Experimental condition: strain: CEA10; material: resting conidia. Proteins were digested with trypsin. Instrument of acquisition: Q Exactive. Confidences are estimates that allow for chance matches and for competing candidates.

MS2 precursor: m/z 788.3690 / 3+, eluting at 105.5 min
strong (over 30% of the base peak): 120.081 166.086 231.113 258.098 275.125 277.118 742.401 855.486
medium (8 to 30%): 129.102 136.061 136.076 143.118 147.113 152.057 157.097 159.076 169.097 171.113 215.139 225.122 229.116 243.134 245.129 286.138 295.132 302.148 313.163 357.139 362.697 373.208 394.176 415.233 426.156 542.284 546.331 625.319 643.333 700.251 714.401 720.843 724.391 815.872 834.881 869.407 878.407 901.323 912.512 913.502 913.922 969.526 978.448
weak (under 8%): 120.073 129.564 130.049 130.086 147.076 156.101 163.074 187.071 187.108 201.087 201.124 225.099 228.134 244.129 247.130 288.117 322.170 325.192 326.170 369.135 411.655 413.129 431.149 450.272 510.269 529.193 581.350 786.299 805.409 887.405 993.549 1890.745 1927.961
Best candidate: HHPAVTVIGGPSGDDGGNSAEIEF (99%)
PTMs: none
Chemical formula: C101H151N29O37
Calculated monoisotopic mass: 2362.0826 Da
Bonds covered: 14 of 23
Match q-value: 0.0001
Observed mass: 2362.085 Da
Peptide ends: one end was not made by the enzyme
Order not fixed by the main ion series: P3-V5, P11-D15, G16-N18
Marked peaks: 166.086 y_1, 295.132 y_2, 275.125 b_2, 542.284 b_5, 643.333 b_6, 322.170 b_6 2+, 742.401 b_7, 855.486 b_8, 912.512 b_9, 969.526 b_10, 720.843 b_15 2+, 834.881 b_18 2+, 878.407 b_19 2+, 913.922 b_20 2+, 978.448 b_21 2+, 277.118 y_2-H2O, 625.319 b_6-H2O, 313.163 b_6-H2O 2+, 724.391 b_7-H2O, 362.697 b_7-H2O 2+, 869.407 b_19-H2O 2+, 247.130 a_2, 714.401 a_7, 143.118 internal AV-CO, 159.076 internal SA, 169.097 internal PA, 171.113 internal AV, 201.087 internal AE, 201.124 internal VT, 215.139 internal EI-CO, 225.122 internal EI-H2O, 228.134 internal IGG, 243.134 internal EI, 288.117 internal SAE, 357.139 internal PSGD, 529.193 internal PSGDDG, 120.081 imm F